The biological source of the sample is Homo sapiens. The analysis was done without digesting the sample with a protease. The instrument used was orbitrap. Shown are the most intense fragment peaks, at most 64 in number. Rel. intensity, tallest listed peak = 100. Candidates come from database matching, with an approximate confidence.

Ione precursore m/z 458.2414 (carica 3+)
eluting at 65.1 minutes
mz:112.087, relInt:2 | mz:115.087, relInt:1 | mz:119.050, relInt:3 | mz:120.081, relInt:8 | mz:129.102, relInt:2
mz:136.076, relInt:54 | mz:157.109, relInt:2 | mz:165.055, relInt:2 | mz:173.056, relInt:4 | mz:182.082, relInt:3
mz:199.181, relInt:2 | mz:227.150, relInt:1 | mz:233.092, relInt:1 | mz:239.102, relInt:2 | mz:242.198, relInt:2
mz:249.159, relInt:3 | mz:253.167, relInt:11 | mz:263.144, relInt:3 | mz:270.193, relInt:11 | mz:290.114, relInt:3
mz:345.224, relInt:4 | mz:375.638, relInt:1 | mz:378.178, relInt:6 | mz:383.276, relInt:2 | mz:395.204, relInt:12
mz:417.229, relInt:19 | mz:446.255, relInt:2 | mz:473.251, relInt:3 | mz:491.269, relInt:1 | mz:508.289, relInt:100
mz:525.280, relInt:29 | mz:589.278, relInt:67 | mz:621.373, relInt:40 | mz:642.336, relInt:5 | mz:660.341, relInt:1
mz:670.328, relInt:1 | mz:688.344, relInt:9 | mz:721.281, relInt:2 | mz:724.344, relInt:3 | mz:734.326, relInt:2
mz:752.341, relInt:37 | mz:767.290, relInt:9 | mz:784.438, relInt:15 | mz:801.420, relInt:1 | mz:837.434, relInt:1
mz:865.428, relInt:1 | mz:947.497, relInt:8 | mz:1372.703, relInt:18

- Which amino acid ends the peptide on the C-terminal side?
  Tyrosine, symbol Y.

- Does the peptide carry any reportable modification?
  Yes. Reportable: oxidation on M3.

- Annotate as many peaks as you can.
  y1 +Y: 182.082
y2 +G: 239.102
y3 +R: 395.204
y4 +L: 508.289
y5 +L: 621.373
y6 +Y: 784.438
b2 +RL: 270.193
b3 +M[Oxidation]: 417.229
b5 +GD: 589.278
b6 +Y: 752.341
b7 +L: 865.428
y3-NH3: 378.178
b2-NH3: 253.167
b5-CH4SO: 525.280
b6-CH4SO: 688.344
b6-H2O: 734.326
a2: 242.198
a6: 724.344
a7: 837.434
prec: 1372.703
int. GD: 173.056
int. LLR: 383.276
R-NH3 immonium: 112.087
Y immonium: 136.076

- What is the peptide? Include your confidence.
  1. RLM[Oxidation]GDYLLRGY (confidence 0.99)